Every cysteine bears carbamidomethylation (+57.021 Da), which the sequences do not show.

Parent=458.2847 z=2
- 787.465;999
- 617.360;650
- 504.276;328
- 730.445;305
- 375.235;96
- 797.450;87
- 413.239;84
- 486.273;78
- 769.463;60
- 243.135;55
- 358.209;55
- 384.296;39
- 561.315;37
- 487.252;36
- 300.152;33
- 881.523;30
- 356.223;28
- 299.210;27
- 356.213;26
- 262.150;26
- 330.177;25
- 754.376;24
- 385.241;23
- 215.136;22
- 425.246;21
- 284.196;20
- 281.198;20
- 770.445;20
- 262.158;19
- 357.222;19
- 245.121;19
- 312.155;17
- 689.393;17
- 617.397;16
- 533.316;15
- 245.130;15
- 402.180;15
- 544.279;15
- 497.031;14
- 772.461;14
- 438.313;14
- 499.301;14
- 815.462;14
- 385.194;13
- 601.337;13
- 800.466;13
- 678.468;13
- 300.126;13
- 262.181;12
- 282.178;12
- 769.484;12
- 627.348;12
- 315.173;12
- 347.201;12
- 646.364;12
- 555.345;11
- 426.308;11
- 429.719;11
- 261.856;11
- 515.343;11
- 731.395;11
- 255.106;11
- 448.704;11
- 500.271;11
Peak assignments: 215.136 (int IE-CO); 243.135 (int IE); 245.121 (y2-NH3); 262.150 (y2); 281.198 (b3-H2O); 282.178 (b3-NH3); 284.196 (int GII); 299.210 (b3); 357.222 (y3-H2O); 358.209 (y3-NH3); 375.235 (y3); 413.239 (int GIIE); 487.252 (y4-NH3); 504.276 (y4); 617.360 (y5); 730.445 (y6); 770.445 (y7-NH3); 787.465 (y7)
First choice: KGIIELSR
P(correct): 99%
Lower-ranked matches: none
PTMs: none | Formula: C40H74N12O12 | Theoretical neutral mass: 914.5549 Da | Error: -0.1 ppm | Intensity explained: 75% | Cleavages seen: 6 of 7 | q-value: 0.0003 | From protein: Dihydrolipoyllysine-residue acetyltransferase component of pyruvate dehydrogenase complex (aceF, P06959) | Taxon: Escherichia coli | Order not shown by the fragments: S7-R8

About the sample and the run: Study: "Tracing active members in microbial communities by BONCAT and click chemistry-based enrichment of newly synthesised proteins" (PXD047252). Species in the dataset: Saccharomyces cerevisiae and Escherichia coli str. K-12 substr. W3110. Sample details: extract: newly synthesised protein eluate (amino acid-blocked streptavidin beads). The protein sample was treated with trypsin for digestion. Data were collected on Bruker Daltonics timsTOF series.